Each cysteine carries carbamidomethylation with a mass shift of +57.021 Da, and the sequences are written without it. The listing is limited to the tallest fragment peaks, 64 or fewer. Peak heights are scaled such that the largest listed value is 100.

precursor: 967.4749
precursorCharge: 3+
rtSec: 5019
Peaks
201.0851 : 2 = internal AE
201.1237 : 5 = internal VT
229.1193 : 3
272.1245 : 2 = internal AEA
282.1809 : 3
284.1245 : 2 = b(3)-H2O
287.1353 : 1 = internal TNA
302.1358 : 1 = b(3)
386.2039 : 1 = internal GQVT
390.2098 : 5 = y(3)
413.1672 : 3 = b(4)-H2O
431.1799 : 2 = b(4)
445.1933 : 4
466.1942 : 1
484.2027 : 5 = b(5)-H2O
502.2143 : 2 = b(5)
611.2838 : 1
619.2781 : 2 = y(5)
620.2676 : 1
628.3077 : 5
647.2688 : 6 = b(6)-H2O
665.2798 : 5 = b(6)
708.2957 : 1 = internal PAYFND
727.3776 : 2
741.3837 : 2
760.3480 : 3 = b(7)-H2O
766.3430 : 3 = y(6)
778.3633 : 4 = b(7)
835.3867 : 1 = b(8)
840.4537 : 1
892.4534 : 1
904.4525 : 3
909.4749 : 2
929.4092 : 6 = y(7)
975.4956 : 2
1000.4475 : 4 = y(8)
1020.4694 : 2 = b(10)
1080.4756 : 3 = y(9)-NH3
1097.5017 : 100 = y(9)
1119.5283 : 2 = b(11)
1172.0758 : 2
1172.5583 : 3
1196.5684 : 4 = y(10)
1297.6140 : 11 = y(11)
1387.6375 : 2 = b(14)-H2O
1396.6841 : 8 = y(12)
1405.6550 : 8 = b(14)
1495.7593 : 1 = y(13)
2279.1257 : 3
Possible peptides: {"ETAEAYLGGQVTNAVVTVPAYFNDSQR": 0.99}
Mods: none | Molecular formula: C127H194N34O44 | Precursor mass error: +1.4 ppm | Bonds covered: 18 of 26 | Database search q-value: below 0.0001 | From protein: Heat shock protein 70 (SMACR_08900, A0A8S8ZGZ7) | Location: 127-153 | Organism: Sordaria macrospora | Observed mass: 2899.403 Da

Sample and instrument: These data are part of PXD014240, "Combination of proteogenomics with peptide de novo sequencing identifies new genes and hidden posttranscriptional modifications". Species of origin: Sordaria macrospora. Conditions of this sample: strain: R19027 (wild type); genotype: wild type; genome: PRJNA391581; material: mycelium; time: 7 days; medium: BMM liquid medium; method: trypsin digestion, pH 8. The sample was digested using trypsin.